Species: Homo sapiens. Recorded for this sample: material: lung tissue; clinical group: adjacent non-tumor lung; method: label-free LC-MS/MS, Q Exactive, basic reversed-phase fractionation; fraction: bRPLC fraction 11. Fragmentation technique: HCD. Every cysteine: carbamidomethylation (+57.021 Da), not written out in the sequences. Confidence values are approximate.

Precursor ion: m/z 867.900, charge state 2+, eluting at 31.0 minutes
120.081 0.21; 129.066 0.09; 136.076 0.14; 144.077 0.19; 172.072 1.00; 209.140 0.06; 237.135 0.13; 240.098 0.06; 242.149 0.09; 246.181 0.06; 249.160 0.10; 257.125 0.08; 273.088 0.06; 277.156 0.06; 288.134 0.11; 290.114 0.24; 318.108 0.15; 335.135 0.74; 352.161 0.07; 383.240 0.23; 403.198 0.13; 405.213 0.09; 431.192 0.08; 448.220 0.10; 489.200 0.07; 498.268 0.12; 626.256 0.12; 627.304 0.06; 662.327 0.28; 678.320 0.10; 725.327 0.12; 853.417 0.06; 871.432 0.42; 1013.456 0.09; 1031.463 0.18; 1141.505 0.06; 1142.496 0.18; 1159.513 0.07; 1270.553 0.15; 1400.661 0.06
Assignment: [Carbamyl]-QYLQQCPFEDHVK
Posterior probability: 99%
Theoretical neutral mass: 1733.7832 Da
Matched intensity: 83%
Bond coverage: 10 of 12
Protein match: Albumin (ALB, P02768)
Precursor neutral mass: 1733.785 Da
Order not shown by the fragments: P7-F8, V12-K13
Peak assignments:
120.081  immonium F
136.076  immonium Y
144.077  a1
172.072  b1
209.140  internal HV-CO
237.135  internal HV
242.149  internal LQ
246.181  y2
249.160  internal YL-CO
257.125  internal QQ
277.156  internal YL
318.108  b2-NH3
335.135  b2
352.161  internal DHV
383.240  y3
405.213  internal YLQ
431.192  b3-NH3
448.220  b3
489.200  internal PFED
498.268  y4
626.256  internal PFEDH
627.304  y5
725.327  internal PFEDHV
853.417  y7-H2O
871.432  y7
1013.456  y8-H2O
1031.463  y8
1141.505  y9-H2O
1142.496  y9-NH3
1159.513  y9
1270.553  y10-NH3
1400.661  y11